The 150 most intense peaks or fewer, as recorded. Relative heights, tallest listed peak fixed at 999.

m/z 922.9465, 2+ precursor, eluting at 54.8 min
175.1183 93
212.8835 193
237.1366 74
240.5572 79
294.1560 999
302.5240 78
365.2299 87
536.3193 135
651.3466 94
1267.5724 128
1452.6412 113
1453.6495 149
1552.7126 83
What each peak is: 175.1183 = y1, 536.3193 = y4, 651.3466 = y5, 1267.5724 = y11, 1452.6412 = y13, 294.1560 = b3, 1453.6495 = y13 isotope
Ranked matches:
1. VGHVNATGDDLDDVVYR | probable
Calculated mass: 1843.8701 Da | Matched intensity: 74% | Observed mass: 1843.878 Da

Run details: In terms of species, the sample is from Microbacterium sp. LEw-1055. The sample: strain: Viu22. Proteins were subjected to digestion with trypsin. For these measurements the instrument was Q Exactive HF.